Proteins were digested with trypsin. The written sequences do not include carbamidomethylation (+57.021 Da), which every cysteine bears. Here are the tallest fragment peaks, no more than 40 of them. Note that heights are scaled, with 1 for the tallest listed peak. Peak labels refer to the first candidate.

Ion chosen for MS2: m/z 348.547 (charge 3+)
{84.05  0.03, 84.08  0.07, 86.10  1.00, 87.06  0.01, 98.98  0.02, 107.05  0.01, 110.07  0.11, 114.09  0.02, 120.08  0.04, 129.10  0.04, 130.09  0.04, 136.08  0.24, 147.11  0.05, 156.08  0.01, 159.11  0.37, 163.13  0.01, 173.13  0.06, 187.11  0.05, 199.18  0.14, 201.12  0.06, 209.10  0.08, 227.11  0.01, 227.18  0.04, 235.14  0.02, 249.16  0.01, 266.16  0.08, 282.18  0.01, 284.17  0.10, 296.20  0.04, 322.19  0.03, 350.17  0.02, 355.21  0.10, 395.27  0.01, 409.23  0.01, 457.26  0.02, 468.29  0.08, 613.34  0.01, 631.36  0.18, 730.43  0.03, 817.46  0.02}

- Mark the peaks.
  y1 +K at 147.11 | y2 +H at 284.17 | y3 +A at 355.21 | y4 +L at 468.29 | y5 +Y at 631.36 | y6 +V at 730.43 | y7 +S at 817.46 | y7²⁺ at 409.23 | b2 +IL at 227.18 | y1-H2O at 129.10 | y1-NH3 at 130.09 | y2-H2O at 266.16 | b3-H2O at 296.20 | b4-H2O at 395.27 | a2 at 199.18 | int. SV-CO at 159.11 | int. LS-CO at 173.13 | int. SV at 187.11 | int. LS at 201.12 | int. AH at 209.10 | int. LAH at 322.19 | int. SVY at 350.17 | K-NH3 immonium at 84.08 | L/I immonium at 86.10 | H immonium at 110.07 | Y immonium at 136.08

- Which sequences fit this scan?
  #1 ILSVYLAHK (0.99)

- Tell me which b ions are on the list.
  b2.

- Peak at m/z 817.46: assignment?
  The ion observed at m/z 817.46 is y7. It represents the last 7 residues (SVYLAHK), charge 1+.